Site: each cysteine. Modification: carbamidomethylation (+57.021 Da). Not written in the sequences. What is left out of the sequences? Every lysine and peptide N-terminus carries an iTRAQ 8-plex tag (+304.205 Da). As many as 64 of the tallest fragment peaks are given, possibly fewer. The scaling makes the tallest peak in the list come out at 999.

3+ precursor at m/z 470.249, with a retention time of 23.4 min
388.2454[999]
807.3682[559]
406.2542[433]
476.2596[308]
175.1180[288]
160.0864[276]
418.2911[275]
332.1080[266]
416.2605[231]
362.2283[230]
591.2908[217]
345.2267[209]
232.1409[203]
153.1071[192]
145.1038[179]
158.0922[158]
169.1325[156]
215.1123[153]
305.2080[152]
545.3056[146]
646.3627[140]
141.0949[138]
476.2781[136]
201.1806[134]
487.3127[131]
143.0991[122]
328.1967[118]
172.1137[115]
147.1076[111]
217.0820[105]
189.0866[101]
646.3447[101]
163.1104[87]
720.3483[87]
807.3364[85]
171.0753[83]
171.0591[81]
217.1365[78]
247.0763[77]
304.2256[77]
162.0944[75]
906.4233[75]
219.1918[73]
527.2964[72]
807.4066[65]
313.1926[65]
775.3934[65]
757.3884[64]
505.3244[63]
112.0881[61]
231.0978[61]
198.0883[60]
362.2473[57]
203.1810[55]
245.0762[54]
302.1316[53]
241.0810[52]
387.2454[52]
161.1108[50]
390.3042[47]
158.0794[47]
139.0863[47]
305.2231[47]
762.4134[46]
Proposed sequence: TPVSEDMLGR (confidence 99%)
Formula: C52[13C]7H101N16[15N]O20S
Annotation: {"y7+": 807.3682, "b1+": 406.2542, "y4+": 476.2596, "y1+": 175.1180, "int SED": 332.1080, "y5+": 591.2908, "y3+": 345.2267, "y2+": 232.1409, "y1-NH3+": 158.0922, "y2-NH3+": 215.1123, "y3-NH3+": 328.1967, "y6+": 720.3483, "y8+": 906.4233, "R-NH3 immonium": 112.0881}

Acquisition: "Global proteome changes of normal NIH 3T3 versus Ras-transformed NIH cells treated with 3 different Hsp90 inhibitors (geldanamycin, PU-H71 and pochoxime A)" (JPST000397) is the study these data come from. The sample analysed here came from Mus musculus. Conditions of this sample: material: cultured fibroblast cells; time: 24 h treatment; medium: DMEM with 10% fetal bovine serum; mixed in run: normal NIH-3T3 and Ras-transformed NIH-3T3 cells treated with vehicle (DMSO), geldanamycin, PU-H71 or pochoxime A. The sample was digested using trypsin. The instrument in this experiment was TripleTOF 5600.